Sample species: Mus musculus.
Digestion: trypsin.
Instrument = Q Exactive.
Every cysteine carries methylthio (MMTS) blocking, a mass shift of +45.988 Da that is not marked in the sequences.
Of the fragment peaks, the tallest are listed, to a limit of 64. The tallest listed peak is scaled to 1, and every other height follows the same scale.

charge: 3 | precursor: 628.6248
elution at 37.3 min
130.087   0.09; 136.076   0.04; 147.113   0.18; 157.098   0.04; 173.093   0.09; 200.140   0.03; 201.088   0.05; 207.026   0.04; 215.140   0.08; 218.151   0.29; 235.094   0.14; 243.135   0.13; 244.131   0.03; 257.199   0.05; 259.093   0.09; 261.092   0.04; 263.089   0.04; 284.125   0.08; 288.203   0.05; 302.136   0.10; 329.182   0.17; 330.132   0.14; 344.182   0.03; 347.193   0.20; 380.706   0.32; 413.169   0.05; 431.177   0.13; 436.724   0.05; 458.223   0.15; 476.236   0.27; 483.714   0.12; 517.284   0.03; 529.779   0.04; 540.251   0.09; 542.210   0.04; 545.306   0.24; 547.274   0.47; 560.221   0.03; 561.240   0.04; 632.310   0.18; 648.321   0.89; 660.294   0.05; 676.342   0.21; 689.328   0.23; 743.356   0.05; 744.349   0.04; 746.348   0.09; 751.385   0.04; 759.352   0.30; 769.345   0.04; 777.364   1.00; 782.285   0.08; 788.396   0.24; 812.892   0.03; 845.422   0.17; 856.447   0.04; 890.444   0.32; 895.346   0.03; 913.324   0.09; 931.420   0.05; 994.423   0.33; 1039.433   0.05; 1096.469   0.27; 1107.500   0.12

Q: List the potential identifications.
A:
  KKMEDGVGCLETAEEAK (prob. 99%)

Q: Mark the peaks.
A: y1-NH3 130.09, y1 147.11, int GV 157.10, int TA 173.09, y2-H2O 200.14, int AE 201.09, int GC 207.03, int LE-CO 215.14, y2 218.15, int CL-CO 235.09, int LE 243.14, b2 257.20, int EE 259.09, int ME 261.09, int CL 263.09, int ETA-H2O 284.13, int ETA 302.14, y3-H2O 329.18, int AEE 330.13, int LET 344.18, y3 347.19, int ETAE 431.18, y8-H2O++ 436.72, y4-H2O 458.22, y4 476.24, b4 517.28, y5 547.27, b5 632.31, y6 648.32, b12-H2O++ 660.29, b6 689.33, y7-H2O 759.35, b14++ 769.35, y7 777.36, b7 788.40, b8 845.42, y8 890.44, b9 994.42, y9 1039.43, y10 1096.47, b10 1107.50

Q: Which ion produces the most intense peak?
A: m/z 777.364 represents y7, namely the last 7 residues (ETAEEAK), charge 1+.

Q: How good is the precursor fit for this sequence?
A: Calculated m/z: 628.6231; error: +2.7 ppm.

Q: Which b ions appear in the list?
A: b2, b4, b5, b6, b7, b8, b9, b10 and b14.